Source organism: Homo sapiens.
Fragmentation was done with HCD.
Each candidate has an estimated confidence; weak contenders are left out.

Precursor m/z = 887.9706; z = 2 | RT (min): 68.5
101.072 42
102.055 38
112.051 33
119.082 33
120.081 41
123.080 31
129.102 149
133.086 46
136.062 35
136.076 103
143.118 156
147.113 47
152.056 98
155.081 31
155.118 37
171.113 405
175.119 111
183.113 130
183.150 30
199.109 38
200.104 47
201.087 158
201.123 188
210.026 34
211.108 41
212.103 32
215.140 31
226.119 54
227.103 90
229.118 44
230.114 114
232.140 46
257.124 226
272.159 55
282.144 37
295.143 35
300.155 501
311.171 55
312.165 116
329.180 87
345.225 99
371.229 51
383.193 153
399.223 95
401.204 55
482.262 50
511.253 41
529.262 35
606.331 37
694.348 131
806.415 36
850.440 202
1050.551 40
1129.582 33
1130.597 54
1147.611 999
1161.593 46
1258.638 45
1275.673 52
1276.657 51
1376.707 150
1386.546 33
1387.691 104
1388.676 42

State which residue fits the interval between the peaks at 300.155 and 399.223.
A difference of 99.068 is observed; it matches valine (V), residue mass 99.068.

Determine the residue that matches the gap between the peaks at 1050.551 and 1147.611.
The difference is 97.060, which corresponds to proline (P), residue mass 97.053.

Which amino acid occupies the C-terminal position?
Arginine, i.e. R.

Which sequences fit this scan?
VAEVTQPSLGVGYELGR
Confidence in the match: 0.99

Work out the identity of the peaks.
101.072 is immonium Q | 102.055 is immonium E | 136.076 is immonium Y | 143.118 is a2 | 171.113 is b2 | 175.119 is y1 | 183.113 is int. VT-H2O | 201.087 is int. AE | 201.123 is int. VT | 211.108 is int. EV-H2O | 212.103 is int. TQ-H2O | 226.119 is int. QP | 229.118 is int. EV | 230.114 is int. TQ | 232.140 is y2 | 272.159 is a3 | 282.144 is b3-H2O | 300.155 is b3 | 311.171 is int. VTQ-H2O | 329.180 is int. VTQ | 345.225 is y3 | 371.229 is a4 | 399.223 is b4 | 401.204 is int. AEVT | 482.262 is y9++ | 694.348 is y6 | 850.440 is y8 | 1050.551 is y10 | 1130.597 is y11-NH3 | 1147.611 is y11 | 1258.638 is y12-NH3 | 1275.673 is y12 | 1376.707 is y13